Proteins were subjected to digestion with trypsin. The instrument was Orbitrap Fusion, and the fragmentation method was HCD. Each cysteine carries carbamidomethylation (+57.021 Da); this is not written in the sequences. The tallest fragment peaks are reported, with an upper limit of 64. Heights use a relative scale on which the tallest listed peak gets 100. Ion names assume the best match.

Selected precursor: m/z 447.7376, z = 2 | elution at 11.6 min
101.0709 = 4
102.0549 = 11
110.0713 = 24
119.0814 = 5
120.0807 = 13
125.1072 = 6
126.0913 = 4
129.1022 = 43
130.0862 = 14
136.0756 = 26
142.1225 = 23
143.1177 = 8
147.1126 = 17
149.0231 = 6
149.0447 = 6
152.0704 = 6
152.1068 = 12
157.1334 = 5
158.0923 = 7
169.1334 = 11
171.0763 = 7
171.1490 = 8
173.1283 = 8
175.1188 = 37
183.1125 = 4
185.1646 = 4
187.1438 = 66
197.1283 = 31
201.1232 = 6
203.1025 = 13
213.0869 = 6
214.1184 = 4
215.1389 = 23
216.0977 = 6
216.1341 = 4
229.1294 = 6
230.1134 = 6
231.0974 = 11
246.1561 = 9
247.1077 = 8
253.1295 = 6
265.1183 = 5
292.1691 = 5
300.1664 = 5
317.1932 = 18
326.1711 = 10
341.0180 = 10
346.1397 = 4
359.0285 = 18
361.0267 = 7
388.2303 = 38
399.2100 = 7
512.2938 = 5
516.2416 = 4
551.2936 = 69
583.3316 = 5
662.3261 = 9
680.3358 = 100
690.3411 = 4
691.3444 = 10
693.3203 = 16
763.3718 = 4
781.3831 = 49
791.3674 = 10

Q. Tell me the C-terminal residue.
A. That is arginine (R).

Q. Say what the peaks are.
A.
y1 +R 175.1188
y2 +A 246.1561
y3 +A 317.1932
y4 +A 388.2303
y5 +Y 551.2936
y6 +E 680.3358
y7 +T 781.3831
b2 +LT 215.1389
y1-NH3 158.0923
y2-NH3 229.1294
y3-NH3 300.1664
y6-H2O 662.3261
y7-H2O 763.3718
b2-H2O 197.1283
b3-H2O 326.1711
a2 187.1438
internal TE-CO 203.1025
internal TE-H2O 213.0869
internal AAA 214.1184
internal TE 231.0974
E immonium 102.0549
Y immonium 136.0756

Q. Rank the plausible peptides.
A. LTEYAAAR
How sure: 99%

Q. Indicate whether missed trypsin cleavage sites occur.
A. Missed sites: 0.